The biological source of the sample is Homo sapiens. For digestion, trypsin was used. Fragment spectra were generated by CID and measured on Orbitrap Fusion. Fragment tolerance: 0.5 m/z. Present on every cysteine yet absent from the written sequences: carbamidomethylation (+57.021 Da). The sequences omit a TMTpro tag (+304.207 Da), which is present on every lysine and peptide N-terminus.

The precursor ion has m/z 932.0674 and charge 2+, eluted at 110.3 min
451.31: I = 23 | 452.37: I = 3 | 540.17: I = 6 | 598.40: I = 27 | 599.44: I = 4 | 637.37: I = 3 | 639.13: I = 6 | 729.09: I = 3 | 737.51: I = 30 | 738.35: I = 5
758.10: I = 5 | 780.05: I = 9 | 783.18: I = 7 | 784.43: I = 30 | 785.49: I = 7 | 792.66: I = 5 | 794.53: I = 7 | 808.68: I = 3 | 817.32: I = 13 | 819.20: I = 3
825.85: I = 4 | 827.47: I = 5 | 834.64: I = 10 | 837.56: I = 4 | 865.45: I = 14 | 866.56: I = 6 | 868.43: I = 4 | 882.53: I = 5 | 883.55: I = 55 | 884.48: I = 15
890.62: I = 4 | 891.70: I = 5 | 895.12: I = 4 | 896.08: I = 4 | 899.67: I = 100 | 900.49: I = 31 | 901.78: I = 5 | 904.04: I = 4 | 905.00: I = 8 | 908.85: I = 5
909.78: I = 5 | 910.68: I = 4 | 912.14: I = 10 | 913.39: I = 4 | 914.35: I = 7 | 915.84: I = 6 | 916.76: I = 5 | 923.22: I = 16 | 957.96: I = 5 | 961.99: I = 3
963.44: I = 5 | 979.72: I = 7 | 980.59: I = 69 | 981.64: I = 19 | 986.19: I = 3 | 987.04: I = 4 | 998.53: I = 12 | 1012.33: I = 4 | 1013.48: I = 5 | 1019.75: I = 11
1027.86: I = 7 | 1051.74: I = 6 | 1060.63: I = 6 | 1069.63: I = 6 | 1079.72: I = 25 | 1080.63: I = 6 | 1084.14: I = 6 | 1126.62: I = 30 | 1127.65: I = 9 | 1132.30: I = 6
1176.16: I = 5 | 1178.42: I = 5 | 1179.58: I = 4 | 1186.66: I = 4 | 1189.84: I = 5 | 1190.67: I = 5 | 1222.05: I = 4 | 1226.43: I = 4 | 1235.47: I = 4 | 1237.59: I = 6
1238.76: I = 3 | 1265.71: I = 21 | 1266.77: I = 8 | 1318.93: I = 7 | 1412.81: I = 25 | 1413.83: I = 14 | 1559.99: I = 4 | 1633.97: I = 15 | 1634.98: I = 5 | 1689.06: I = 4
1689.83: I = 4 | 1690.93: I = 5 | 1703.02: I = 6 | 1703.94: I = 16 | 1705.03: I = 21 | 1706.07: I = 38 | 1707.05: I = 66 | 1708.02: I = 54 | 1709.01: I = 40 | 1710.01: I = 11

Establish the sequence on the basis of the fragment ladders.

From precursor m/z 932.0674 and charge 2+, the neutral mass comes to 1862.120 Da.

Reading the y ions from the C-terminus, with water plus a proton (19.018) as the start:
y1 451.31: +432.29 = K(+304.21)
y2 598.40: +147.09 = F
y3 784.43: +186.03 = W
y4 883.55: +99.12 = V
y5 998.53: +114.98 = D
y6 1069.63: +71.10 = A
y7 1126.62: +56.99 = G
Between the last y ion and the whole peptide (MH+): 736.51 = K(+304.21) with the terminal +304.21

Series: b; read from: N-terminus; start: a proton (1.007):
b1 737.51: +736.50 = K(+304.21) with the terminal +304.21
b2 794.53: +57.02 = G
b3 865.45: +70.92 = A
b4 980.59: +115.14 = D
b5 1079.72: +99.13 = V
b6 1265.71: +185.99 = W
b7 1412.81: +147.10 = F
From the final b ion to the full peptide (MH+, water subtracted): 432.31 = K(+304.21)

Peptide match KGADVWFK; calc. mass 1862.124 Da.

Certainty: 0.99
Assignments:
451.31 y(1)
452.37 y(1) 13C
598.40 y(2)
599.44 y(2) 13C
737.51 b(1)
738.35 b(1) 13C
784.43 y(3)
785.49 y(3) 13C
794.53 b(2)
837.56 a(3)
865.45 b(3)
883.55 y(4)
884.48 y(4) 13C
923.22 p-H2O^2
980.59 b(4)
981.64 b(4) 13C
998.53 y(5)
1069.63 y(6)
1079.72 b(5)
1080.63 b(5) 13C
1126.62 y(7)
1127.65 y(7) 13C
1265.71 b(6)
1266.77 b(6) 13C
1412.81 b(7)
1413.83 b(7) 13C